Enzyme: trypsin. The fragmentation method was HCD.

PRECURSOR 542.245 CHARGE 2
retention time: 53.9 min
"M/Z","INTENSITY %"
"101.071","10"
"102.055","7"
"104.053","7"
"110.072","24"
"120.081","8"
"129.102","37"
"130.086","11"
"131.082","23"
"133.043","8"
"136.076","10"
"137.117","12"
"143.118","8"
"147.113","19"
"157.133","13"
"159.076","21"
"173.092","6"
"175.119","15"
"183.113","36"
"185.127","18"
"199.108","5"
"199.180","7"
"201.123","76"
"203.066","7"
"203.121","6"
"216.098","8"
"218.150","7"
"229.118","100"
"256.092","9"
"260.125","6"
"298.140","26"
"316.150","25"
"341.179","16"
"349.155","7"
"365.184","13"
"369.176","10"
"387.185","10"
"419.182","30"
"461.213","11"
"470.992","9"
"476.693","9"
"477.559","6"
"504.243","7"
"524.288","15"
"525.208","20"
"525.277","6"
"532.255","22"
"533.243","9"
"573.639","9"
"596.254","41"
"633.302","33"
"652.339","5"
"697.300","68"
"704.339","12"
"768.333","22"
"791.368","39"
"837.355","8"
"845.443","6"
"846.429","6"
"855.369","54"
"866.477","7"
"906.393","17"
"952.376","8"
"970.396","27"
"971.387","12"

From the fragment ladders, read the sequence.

The neutral mass calculated from the precursor m/z 542.245 and charge 2+ is 1082.475 Da.

y ladder, starting at 19.018 for water plus a proton, read from the C-terminus:
y1 147.113: +128.095 = K
y2 218.150: +71.037 = A
y3 365.184: +147.034 = M(+15.99)
y5 596.254: +231.070 = possibly A + C(+57.02) (order not shown)
y6 697.300: +101.046 = T
y7 768.333: +71.033 = A
y8 855.369: +87.036 = S
y9 970.396: +115.027 = D
Last y ion to whole peptide (MH+): 113.09 = L/I

b ions read from the N-terminal end; the starting point is a proton (1.007):
b2 229.118: +228.111 = possibly D + L/I, or E + V, or M + P (order not shown)
b3 316.150: +87.032 = S
b4 387.185: +71.035 = A

These steps get as far as LDSAT[231.070 Da]M[Oxidation]AK, leaving the gaps open. L stands for leucine or isoleucine, which have the same mass.

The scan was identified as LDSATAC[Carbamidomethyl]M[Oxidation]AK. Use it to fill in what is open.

Gap 231.070 -> AC[Carbamidomethyl] (231.068)
The peptide's calculated mass is 1082.474 Da.

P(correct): 0.99
Fragment matches:
104.053 imm M
129.102 y1-H2O
130.086 y1-NH3
131.082 internal SA-CO
133.043 imm C(cam)
147.113 y1
159.076 internal SA
173.092 internal AT
201.123 a2
203.066 internal DS
218.150 y2
229.118 b2
260.125 internal SAT
298.140 b3-H2O
316.150 b3
349.155 y6++
365.184 y3
369.176 b4-H2O
387.185 b4
419.182 y8-H2O++
476.693 y9-H2O++
532.255 y5-CH4SO
533.243 prec-H2O++
596.254 y5
633.302 y6-CH4SO
697.300 y6
704.339 y7-CH4SO
768.333 y7
791.368 y8-CH4SO
837.355 y8-H2O
855.369 y8
906.393 y9-CH4SO
970.396 y9